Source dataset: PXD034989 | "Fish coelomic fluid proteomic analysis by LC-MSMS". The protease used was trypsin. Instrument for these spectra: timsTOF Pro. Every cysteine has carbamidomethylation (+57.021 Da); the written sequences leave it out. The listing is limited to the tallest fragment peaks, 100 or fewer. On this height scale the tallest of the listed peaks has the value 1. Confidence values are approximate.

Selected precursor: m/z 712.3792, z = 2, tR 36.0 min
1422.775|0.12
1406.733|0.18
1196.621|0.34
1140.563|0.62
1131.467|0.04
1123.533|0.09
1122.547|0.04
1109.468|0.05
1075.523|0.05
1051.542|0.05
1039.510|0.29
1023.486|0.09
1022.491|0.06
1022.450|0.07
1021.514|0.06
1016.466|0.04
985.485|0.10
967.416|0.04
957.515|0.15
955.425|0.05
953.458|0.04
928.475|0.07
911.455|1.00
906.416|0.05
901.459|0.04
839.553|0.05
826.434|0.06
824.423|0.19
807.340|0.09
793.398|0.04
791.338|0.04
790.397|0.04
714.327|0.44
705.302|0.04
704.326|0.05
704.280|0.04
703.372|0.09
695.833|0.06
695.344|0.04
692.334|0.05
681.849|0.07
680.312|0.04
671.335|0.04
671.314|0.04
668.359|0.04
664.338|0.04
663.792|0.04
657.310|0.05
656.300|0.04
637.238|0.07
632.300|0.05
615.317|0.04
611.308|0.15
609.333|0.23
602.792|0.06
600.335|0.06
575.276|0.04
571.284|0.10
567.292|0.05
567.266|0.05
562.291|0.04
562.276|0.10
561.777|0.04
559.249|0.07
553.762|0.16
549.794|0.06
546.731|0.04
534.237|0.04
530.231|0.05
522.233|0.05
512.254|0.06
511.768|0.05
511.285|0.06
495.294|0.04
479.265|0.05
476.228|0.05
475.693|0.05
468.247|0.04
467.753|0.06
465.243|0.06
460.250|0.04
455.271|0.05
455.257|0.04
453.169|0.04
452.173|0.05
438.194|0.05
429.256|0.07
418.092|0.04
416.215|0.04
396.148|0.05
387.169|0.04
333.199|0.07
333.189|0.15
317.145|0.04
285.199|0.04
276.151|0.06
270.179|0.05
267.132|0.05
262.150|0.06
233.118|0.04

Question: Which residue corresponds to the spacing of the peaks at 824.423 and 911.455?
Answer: Here the gap is 87.032, a match for serine (S) with its residue mass of 87.032.

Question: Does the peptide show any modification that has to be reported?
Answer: Nope.

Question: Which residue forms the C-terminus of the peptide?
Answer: R = arginine.

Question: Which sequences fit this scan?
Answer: ALVTQSNTYIASR (confident)

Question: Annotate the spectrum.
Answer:
  262.150 y2
  317.145 TQS internal
  333.189 y3
  416.215 VTQS internal
  495.294 b5-H2O
  561.777 y10-H2O++
  562.276 y10-NH3++
  600.335 b6
  609.333 y5
  611.308 y11-H2O++
  703.372 prec-H2O++
  824.423 y7
  911.455 y8
  1021.514 y9-H2O
  1022.491 y9-NH3
  1039.510 y9
  1122.547 y10-H2O
  1123.533 y10-NH3
  1140.563 y10

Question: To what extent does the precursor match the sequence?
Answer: The deviation from the calculated m/z of 712.3806 is -2.0 ppm.